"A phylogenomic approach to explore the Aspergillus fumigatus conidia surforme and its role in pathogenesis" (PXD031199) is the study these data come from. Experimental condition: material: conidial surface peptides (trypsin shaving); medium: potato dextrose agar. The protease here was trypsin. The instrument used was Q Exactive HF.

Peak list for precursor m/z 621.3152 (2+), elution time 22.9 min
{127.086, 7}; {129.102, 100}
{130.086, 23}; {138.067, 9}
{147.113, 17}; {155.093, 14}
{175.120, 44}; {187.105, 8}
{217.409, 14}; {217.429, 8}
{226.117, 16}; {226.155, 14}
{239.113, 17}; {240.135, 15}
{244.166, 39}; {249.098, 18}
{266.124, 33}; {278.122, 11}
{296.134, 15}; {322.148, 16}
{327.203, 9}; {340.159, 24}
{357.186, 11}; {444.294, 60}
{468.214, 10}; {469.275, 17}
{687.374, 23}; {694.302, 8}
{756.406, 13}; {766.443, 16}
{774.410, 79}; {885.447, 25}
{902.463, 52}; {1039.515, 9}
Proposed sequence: TTHQSGADVAVR
Estimated confidence: 99%
Modifications: none; Monoisotopic mass: 1240.6160 Da; Explained intensity: 51%; Bonds covered: 6 of 11; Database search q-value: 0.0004; Residues the ladder does not order: G6-D8, V9-V11
Annotation:
y(8) 774.41
y(4) 444.29
y(9) 902.46
y(1) 175.12
int HQ 266.12
y(9)-NH3 885.45
b(3) 340.16
y(7) 687.37
int TH 239.11
b(3)-H2O 322.15
y(8)-H2O 756.41
b(4) 468.21
y(10) 1039.52